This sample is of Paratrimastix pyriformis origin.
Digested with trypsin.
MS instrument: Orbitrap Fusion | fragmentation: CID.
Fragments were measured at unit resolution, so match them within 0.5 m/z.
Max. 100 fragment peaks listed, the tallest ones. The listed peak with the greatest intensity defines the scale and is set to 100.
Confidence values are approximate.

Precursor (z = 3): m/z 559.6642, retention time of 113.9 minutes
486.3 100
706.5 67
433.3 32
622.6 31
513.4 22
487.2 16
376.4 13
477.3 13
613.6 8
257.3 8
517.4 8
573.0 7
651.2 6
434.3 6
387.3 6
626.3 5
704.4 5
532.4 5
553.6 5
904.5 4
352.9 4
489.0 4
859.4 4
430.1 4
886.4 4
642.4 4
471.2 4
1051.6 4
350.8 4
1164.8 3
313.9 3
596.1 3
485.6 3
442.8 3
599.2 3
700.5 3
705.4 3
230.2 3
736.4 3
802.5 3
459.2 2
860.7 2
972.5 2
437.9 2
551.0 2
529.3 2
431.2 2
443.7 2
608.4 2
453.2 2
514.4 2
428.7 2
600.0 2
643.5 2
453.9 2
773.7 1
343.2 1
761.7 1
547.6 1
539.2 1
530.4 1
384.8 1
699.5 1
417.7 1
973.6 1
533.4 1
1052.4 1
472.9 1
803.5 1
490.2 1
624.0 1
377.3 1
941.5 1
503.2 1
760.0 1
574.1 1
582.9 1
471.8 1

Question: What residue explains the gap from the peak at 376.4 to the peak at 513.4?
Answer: Observed 137.0, residue mass 137.1, matched to histidine (H).

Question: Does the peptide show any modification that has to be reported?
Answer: Yep: a TMT 6/10/11-plex tag on the N-terminus and a TMT 6/10/11-plex tag on K10.

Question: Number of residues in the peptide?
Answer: 10 residues.

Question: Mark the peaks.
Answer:
y1 +K[+229.1629]: 376.4
y2 +H: 513.4
y2^2: 257.3
y3 +L: 626.3
y3^2: 313.9
y4^2 +F: 387.3
y5^2 +T: 437.9
y6^2 +P: 486.3
b4: 706.5
b6 +PT: 904.5
b7 +F: 1051.6
b8 +L: 1164.8
y6-H2O^2: 477.3
b7-H2O^2: 517.4
y1 13C: 377.3
y2 13C: 514.4
b7 13C: 1052.4

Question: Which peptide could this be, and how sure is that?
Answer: [+229.1629]-LFTDPTFLHK[+229.1629]
Est. probability: 99%
Runners-up: none

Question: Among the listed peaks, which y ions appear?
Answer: y1, y2, y3, y4, y5 and y6.

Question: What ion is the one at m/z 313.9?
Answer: m/z 313.9 is y3^2: the last 3 residues (LHK), charge 2+.